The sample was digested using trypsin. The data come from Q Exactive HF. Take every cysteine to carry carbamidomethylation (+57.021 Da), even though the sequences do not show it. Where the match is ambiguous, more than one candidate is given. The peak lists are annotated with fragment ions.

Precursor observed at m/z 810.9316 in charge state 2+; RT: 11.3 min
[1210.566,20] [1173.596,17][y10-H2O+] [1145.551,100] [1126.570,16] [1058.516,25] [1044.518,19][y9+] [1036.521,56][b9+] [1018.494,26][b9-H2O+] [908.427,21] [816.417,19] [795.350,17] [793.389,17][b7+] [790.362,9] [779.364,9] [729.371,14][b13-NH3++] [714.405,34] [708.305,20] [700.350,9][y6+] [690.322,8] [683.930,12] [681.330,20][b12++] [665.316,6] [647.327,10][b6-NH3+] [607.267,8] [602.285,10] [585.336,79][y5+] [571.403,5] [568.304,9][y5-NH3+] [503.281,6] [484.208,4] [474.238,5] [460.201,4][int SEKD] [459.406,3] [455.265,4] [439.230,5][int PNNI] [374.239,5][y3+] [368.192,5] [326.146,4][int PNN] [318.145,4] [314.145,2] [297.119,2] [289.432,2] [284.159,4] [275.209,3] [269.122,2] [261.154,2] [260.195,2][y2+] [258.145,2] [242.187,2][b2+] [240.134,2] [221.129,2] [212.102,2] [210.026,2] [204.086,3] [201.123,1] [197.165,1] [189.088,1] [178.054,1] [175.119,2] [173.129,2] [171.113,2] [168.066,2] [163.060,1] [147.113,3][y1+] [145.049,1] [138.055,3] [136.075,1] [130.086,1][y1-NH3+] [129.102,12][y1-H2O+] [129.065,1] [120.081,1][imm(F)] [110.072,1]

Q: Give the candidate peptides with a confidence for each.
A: KISTFSEKDPNNIK
Confidence in the match: confident
Could also be: none found

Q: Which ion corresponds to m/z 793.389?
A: m/z 793.389 is b7+: the first 7 residues (KISTFSE), charge 1+.

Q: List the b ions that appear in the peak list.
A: b2, b7, b9 and b12.

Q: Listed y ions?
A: y1, y2, y3, y5, y6 and y9.

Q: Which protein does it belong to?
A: Glyceraldehyde-3-phosphate dehydrogenase (PPAR00522_LOCUS9514, A0A7S0V1G1, Polytomella parva), residues 100 to 113; the same sequence is also encoded elsewhere (other genes: 1).